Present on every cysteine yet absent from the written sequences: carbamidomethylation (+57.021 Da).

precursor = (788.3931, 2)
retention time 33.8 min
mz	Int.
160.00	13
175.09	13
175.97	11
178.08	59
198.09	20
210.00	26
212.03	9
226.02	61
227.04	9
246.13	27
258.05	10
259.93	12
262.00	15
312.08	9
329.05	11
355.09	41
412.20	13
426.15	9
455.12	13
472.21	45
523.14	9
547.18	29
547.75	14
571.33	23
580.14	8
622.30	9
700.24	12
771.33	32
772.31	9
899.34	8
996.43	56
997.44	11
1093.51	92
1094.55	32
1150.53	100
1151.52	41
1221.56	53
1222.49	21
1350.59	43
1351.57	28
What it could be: {"PQEAGPPQAEVPEAR": "almost certain"}
Calculated monoisotopic mass: 1574.7689 Da
Precursor mass error: +1.8 ppm
Bonds covered: 12 of 14
Identified fragments: 175.09: y1, 198.09: a2, 226.02: b2, 246.13: y2, 355.09: b3, 426.15: b4, 455.12: a5 or y4-NH3, 472.21: y4, 547.18: y10++, 571.33: y5, 580.14: b6, 700.24: y6, 771.33: y7, 772.31: y7 13C, 899.34: y8, 996.43: y9, 997.44: y9 13C, 1093.51: y10, 1094.55: y10 13C, 1150.53: y11, 1151.52: y11 13C, 1221.56: y12, 1222.49: y12 13C, 1350.59: y13, 1351.57: y13 13C

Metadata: Enzymatic digestion was performed using trypsin. MS/MS fragmentation: HCD. The fragment scans are low resolution (about ±0.5 m/z).